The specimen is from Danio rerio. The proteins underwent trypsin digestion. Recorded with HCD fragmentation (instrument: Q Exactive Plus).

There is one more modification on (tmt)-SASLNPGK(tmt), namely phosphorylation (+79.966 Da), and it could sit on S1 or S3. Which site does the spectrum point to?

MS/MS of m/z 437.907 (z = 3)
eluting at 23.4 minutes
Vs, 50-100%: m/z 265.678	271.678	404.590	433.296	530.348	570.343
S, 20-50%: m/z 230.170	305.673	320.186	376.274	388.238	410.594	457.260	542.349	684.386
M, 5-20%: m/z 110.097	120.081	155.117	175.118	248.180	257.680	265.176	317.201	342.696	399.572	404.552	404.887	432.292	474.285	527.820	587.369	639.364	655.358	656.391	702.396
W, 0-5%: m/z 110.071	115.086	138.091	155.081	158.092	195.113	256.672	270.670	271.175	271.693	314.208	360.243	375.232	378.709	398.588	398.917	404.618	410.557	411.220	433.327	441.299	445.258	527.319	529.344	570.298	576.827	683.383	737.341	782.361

The modification must be on S3, not on S1, to fit b(1) at 317.201 and b(2) at 388.238. S3 is the site: (tmt)-SAS(ph)LNPGK(tmt).

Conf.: 0.99
Fragment matches: 376.274 y(1) | 433.296 y(2) | 530.348 y(3) | 265.678 y(3)++ | 317.201 b(1) | 388.238 b(2) | 782.361 b(5) | 457.260 b(3)-H3PO4 | 570.343 b(4)-H3PO4 | 684.386 b(5)-H3PO4 | 360.243 a(2) | 155.081 int. PG | 230.170 tag ion